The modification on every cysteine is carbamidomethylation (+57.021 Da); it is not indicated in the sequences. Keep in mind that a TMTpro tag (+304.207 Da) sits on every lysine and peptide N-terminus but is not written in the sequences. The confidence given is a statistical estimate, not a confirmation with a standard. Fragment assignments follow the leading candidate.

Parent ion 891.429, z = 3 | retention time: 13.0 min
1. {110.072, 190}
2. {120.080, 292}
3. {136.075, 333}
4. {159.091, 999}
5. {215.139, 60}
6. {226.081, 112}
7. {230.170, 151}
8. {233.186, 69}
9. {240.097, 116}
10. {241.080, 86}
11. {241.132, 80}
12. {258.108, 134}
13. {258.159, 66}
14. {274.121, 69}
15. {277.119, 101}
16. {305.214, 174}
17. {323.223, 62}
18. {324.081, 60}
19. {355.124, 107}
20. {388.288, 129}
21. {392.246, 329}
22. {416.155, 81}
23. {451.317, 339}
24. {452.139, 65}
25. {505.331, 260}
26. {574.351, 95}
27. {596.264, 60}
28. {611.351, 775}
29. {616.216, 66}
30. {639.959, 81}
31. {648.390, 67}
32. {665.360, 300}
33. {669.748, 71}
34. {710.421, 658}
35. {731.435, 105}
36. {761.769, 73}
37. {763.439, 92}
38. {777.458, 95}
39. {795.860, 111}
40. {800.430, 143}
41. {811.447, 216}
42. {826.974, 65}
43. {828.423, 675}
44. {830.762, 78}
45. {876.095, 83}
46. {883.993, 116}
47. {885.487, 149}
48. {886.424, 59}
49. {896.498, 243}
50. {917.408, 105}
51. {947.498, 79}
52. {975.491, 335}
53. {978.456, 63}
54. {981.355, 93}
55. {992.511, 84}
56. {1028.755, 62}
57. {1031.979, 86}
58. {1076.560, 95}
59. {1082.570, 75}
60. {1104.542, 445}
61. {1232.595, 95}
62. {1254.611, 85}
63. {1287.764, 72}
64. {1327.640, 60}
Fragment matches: 120.080 (Imm-F), 136.075 (Imm-Y), 159.091 (Imm-W), 240.097 (internal EQ-H2O), 258.108 (internal EQ), 274.121 (internal IC), 277.119 (internal FE), 305.214 (cleaved tag), 392.246 (b1), 416.155 (internal NDW), 451.317 (y1), 505.331 (b2), 611.351 (y2), 665.360 (b3), 710.421 (y3), 800.430 (a4), 828.423 (b4), 896.498 (y4), 947.498 (a5), 975.491 (b5), 1082.570 (y5), 1104.542 (b6), 1232.595 (b7)
Proposed peptide: SICYFEQENDWWVCK (99%)
Modified residues: only the fixed ones
Molecular formula: C109[13C]14H176N24[15N]4O34S2
Bond coverage: 12 of 14
Protein's organism: Homo sapiens
Precursor neutral mass: 2671.265 Da

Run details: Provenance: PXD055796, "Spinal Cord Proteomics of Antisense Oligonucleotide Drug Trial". Organism(s): Homo sapiens. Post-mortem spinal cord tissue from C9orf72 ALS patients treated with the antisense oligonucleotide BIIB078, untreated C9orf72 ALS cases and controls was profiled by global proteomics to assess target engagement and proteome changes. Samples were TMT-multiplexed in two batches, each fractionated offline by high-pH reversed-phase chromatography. Conditions of this sample: run type: fraction series; material: spinal cord tissue; extract: high-pH reversed-phase peptide fraction; fraction: 86. Digestion of the proteins employed trypsin. These are HCD spectra acquired on Orbitrap Astral.